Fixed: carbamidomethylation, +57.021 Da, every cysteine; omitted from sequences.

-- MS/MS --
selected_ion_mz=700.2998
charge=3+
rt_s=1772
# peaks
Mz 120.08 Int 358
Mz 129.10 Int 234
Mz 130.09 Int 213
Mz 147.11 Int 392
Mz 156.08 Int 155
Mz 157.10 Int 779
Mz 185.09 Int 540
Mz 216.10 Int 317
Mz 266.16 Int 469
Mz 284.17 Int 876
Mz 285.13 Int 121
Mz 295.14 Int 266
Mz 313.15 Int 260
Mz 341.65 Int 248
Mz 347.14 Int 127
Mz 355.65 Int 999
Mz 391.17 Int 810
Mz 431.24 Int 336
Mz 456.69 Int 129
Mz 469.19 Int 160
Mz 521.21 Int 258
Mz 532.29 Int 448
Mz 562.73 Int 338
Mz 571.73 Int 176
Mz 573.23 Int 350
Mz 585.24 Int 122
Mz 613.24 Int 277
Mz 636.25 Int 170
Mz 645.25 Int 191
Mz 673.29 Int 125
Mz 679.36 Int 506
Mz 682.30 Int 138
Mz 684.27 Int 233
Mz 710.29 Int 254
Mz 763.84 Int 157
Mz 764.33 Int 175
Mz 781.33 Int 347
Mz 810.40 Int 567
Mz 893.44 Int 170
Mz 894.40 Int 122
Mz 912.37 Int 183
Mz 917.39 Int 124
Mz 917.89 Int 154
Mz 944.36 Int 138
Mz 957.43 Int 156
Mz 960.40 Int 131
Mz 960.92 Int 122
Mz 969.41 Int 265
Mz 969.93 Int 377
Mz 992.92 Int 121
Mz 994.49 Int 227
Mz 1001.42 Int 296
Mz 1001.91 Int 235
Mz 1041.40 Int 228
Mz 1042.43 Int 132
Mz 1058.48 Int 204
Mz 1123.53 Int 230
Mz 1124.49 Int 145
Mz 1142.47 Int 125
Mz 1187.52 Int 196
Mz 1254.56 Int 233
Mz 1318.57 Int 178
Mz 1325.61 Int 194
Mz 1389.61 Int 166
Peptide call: PSQMEHAMETM(ox)MFTFHK (0.99)
Modifications: oxidation on M11 | Molecular formula: C90H135N23O27S4 | Matched intensity: 81% | Cleavages seen: 15 of 16 | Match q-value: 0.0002 | Organism: Homo sapiens | Residues the ladder does not order: M4-E5
Labelled peaks: 147.11 is y1+ +K | 284.17 is y2+ +H | 431.24 is y3+ +F | 532.29 is y4+ +T | 679.36 is y5+ +F | 810.40 is y6+ +M | 957.43 is y7+ +M(ox) | 1058.48 is y8+ +T | 1187.52 is y9+ +E | 1318.57 is y10+ +M | 1389.61 is y11+ +A | 763.84 is y12++ +H | 1001.42 is y16++ | 185.09 is b2+ +PS | 313.15 is b3+ +Q | 573.23 is b5+ +ME | 710.29 is b6+ +H | 355.65 is b6++ | 781.33 is b7+ +A | 391.17 is b7++ | 912.37 is b8+ +M | 456.69 is b8++ | 521.21 is b9++ +E | 1142.47 is b10+ +T | 571.73 is b10++ | 645.25 is b11++ +M(ox) | 129.10 is y1-H2O+ | 130.09 is y1-NH3+ | 266.16 is y2-H2O+ | 893.44 is y7-CH4SO+ | 994.49 is y8-CH4SO+ | 1123.53 is y9-CH4SO+ | 1254.56 is y10-CH4SO+ | 969.41 is y16-CH4SO++ | 295.14 is b3-H2O+ | 347.14 is b6-NH3++ | 562.73 is b10-H2O++ | 636.25 is b11-H2O++ | 157.10 is a2+ | 682.30 is a6+ | 216.10 is int. SQ | 285.13 is int. FH | 469.19 is int. MEHA | 120.08 is imm(F) | 764.33 is y12++ isotope

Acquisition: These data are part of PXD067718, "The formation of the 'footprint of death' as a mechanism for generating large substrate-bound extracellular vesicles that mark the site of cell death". The sample was obtained from Homo sapiens. Sample conditions: strain: A431; treatment: BH3-mimetic cocktail (ABT-737 plus S63845); dose: 2.5 µM ABT-737, 0.5 µM S63845. Protease used: trypsin. Spectra were acquired by HCD fragmentation; the instrument was Orbitrap Eclipse.